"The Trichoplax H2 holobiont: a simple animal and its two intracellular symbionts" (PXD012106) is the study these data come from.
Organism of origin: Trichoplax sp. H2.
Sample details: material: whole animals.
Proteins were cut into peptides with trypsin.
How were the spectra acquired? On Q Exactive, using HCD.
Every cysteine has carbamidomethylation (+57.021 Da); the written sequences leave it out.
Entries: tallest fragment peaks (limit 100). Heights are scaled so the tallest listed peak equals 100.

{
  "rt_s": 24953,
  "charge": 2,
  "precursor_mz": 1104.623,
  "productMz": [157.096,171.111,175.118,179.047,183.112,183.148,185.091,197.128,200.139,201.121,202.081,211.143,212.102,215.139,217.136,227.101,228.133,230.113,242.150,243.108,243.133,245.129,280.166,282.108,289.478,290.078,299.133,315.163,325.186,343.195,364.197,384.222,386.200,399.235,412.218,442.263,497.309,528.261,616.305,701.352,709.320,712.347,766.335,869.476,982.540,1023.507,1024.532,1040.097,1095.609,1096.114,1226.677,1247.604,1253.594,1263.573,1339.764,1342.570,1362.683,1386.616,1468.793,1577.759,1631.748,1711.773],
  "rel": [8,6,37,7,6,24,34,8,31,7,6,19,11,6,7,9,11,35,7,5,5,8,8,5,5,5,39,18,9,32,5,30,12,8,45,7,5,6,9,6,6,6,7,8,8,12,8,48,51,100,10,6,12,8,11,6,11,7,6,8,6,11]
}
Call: ELREVIELPLLNPELFQR
Assignment confidence: high, 90%
Modifications: none | Molecular formula: C101H166N26O29 | Backbone bonds with an ion: 7 of 17 | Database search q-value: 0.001 | Protein match: AAA+ ATPase domain-containing protein (TRIADDRAFT_63181, B3RLH5) | Residues: 142-159 | Measured neutral mass: 2207.231 Da
Interpreted peaks: prec-NH3(2+) at 1096.114; prec-H2O(2+) at 1095.609; y17(2+) at 1040.097; y1 at 175.118; y11 at 1339.764; y10 at 1226.677; int. LNP at 325.186; b8 at 982.540; b7 at 869.476; b3 at 399.235; y12 at 1468.793; a2 at 215.139; b2 at 243.133